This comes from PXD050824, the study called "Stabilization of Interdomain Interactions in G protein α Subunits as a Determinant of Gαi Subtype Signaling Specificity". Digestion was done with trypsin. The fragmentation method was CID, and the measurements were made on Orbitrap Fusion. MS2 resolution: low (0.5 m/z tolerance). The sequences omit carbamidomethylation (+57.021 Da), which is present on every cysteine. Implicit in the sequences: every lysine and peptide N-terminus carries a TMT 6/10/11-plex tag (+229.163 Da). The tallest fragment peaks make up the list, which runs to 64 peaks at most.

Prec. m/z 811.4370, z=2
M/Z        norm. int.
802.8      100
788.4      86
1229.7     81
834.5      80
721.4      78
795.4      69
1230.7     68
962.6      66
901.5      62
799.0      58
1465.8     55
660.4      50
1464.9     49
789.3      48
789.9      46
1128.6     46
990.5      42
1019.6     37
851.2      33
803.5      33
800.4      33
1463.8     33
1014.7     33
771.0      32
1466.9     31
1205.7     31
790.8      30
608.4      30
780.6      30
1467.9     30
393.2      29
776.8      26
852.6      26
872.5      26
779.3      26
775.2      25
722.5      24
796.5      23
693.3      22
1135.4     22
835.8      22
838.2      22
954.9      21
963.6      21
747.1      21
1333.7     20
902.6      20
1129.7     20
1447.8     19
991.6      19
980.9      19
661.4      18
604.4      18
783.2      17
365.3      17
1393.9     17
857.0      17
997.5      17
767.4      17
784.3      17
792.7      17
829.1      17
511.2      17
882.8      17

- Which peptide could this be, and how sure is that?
    YTNLLQGWQNR (prob. 99%)

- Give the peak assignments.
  {"a1": 365.3, "b1": 393.2, "b3": 608.4, "y5": 660.4, "y5 13C": 661.4, "b4": 721.4, "b4 13C": 722.5, "y6": 788.4, "y6 13C": 789.3, "parent-H2O++": 802.8, "b5": 834.5, "y7": 901.5, "y7 13C": 902.6, "b6": 962.6, "b6 13C": 963.6, "y8-NH3": 997.5, "y8": 1014.7, "b7": 1019.6, "y9": 1128.6, "y9 13C": 1129.7, "b8": 1205.7, "y10": 1229.7, "y10 13C": 1230.7, "b9": 1333.7, "b10": 1447.8}

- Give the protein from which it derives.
  Oxysterol-binding protein-related protein 10 (OSBPL10, Q9BXB5), residues 84 to 94.

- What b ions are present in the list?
  b1, b3, b4, b5, b6, b7, b8, b9 and b10.

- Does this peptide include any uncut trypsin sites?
  None were missed.